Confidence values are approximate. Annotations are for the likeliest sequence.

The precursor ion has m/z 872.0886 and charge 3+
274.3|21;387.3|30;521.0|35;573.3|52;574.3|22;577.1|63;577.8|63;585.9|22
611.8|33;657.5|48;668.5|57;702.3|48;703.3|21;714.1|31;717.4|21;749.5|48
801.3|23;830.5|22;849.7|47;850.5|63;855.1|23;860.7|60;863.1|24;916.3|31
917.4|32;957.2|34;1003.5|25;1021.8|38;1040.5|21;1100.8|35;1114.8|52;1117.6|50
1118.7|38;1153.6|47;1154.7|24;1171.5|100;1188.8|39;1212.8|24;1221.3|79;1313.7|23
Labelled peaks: y2 +VR = 274.3, y3 +I = 387.3, y4 +W = 573.3, y5 +E = 702.3, y6 +V = 801.3, y7 +D = 916.3, y8 +S = 1003.5, y9 +N = 1117.6, y10 +A = 1188.8, b7 = 1040.5, b8 +L = 1153.6, b9 +C[+57.0215] = 1313.7, b10^2 +L = 714.1, b11^2 +A = 749.5, b13^2 +NS = 849.7, b15^2 +DV = 957.2, b16^2 +E = 1021.8, b17^2 +W = 1114.8, b18^2 +I = 1171.5, y10-18^2 = 585.9, y4 13C = 574.3, y5 13C = 703.3, y9 13C = 1118.7, b8 13C = 1154.7
Best candidate: [+229.1629]-AEAYDM[+15.9949]NLC[+57.0215]LANSDVEWIVR (very high, 99%)
Modified residues: a TMT 6/10/11-plex tag on the N-terminus, oxidation on M6 and carbamidomethylation on C9; Molecular formula: C110[13C]4H177N28[15N]O37S2; Calculated mass: 2613.2406 Da; Precursor error: +1.3 ppm; Bonds covered: 12 of 19; Protein match: Hect e3 ubiquitin (PAPYR_5914, A0ABQ8UIW6); Neutral mass: 2613.244 Da; Peptide ends: one end was not made by the enzyme; Order taken from the database: A1-N7, V19-R20

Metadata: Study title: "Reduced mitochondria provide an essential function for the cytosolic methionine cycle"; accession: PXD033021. Sample source (organism): Paratrimastix pyriformis. Sample details: material: cells; tmt channels: differential centrifugation subcellular fractions (LOPIT). Proteolysis was carried out with trypsin. Fragmentation by CID; spectra measured on Orbitrap Fusion. Fragment masses are of low resolution, good to about 0.5 m/z.